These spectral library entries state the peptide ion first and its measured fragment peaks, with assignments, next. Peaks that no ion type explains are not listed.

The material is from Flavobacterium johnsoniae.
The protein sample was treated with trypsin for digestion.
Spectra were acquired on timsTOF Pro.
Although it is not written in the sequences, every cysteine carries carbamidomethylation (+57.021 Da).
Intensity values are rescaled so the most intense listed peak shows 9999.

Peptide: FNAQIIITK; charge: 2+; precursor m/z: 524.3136
<pre>
200.102/439 (internal-AQ)
227.176/267 (internal-II)
245.092/657 (b2-NH3)
248.157/631 (y2)
262.117/1181 (b2)
333.155/2314 (b3)
340.259/455 (internal-III)
355.234/533 (internal-QII)
361.245/2190 (y3)
426.271/1402 (internal-AQII)
427.233/798 (internal-NAQI)
444.189/2058 (b4-NH3)
461.212/1117 (b4)
474.330/3401 (y4)
546.307/368 (a5)
557.272/1072 (b5-NH3)
574.299/1106 (b5)
587.415/4692 (y5)
687.381/456 (b6)
697.462/439 (y6-H2O)
698.448/1104 (y6-NH3)
715.470/3359 (y6)
769.492/450 (y7-NH3)
786.508/9999 (y7)
883.524/1198 (y8-NH3)
900.559/4233 (y8)
</pre>
Probability: 99%

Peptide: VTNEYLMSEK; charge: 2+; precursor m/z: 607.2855
<pre>
363.190/2414 (y3)
444.210/1168 (b4)
494.224/1818 (y4)
598.297/2131 (prec-H2O(2+))
770.369/6021 (y6)
1013.475/9999 (y8)
1114.517/5342 (y9)
</pre>
Probability: 90%

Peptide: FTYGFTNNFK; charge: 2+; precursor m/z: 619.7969
<pre>
231.111/397 (b2-H2O)
249.121/502 (b2)
322.141/385 (internal-TYG)
385.697/329 (y6(2+))
394.182/649 (b3-H2O)
495.737/621 (y8(2+))
522.268/1140 (y4)
623.313/3317 (y5)
699.307/429 (b6-H2O)
752.362/644 (y6-H2O)
770.384/2635 (y6)
810.379/1029 (y7-NH3)
827.400/9999 (y7)
973.441/527 (y8-NH3)
990.469/9102 (y8)
1091.515/3399 (y9)
</pre>
Probability: 99%

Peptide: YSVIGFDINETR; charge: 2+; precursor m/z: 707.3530
<pre>
233.093/456 (b2-H2O)
251.101/540 (b2)
276.167/308 (y2)
332.160/3264 (b3-H2O)
350.170/917 (b3)
405.209/249 (y3)
445.244/142 (b4-H2O)
463.252/791 (b4)
492.281/189 (a5)
502.257/147 (b5-H2O)
519.248/1043 (y4)
520.270/522 (b5)
582.316/172 (y10(2+))
615.311/139 (y5-NH3)
632.333/1334 (y5)
649.335/144 (b6-H2O)
747.368/3059 (y6)
894.435/2727 (y7)
951.453/9999 (y8)
1064.537/6254 (y9)
1163.604/560 (y10)
1250.651/336 (y11)
</pre>
Probability: 99%

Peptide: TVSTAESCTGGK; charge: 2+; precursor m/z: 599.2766
<pre>
270.145/584 (b3-H2O)
362.202/612 (y4)
442.225/386 (b5-H2O)
522.229/1561 (y5)
539.748/291 (y11-H2O(2+))
609.269/1498 (y6)
738.309/2990 (y7)
809.350/2231 (y8)
910.396/2440 (y9)
997.428/9999 (y10)
</pre>
Probability: 99%

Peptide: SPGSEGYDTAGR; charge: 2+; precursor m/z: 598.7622
<pre>
404.226/434 (y4)
430.192/106 (a5)
440.179/123 (b5-H2O)
458.191/397 (b5)
515.208/174 (b6)
519.251/521 (y5)
678.277/106 (b7)
682.317/516 (y6)
739.339/1470 (y7)
793.302/227 (b8)
850.375/220 (y8-H2O)
868.379/656 (y8)
955.418/499 (y9)
994.418/215 (y10-H2O)
1012.431/1750 (y10)
1091.474/454 (y11-H2O)
1109.473/4206 (y11)
1196.518/9999 (prec)
</pre>
Probability: 99%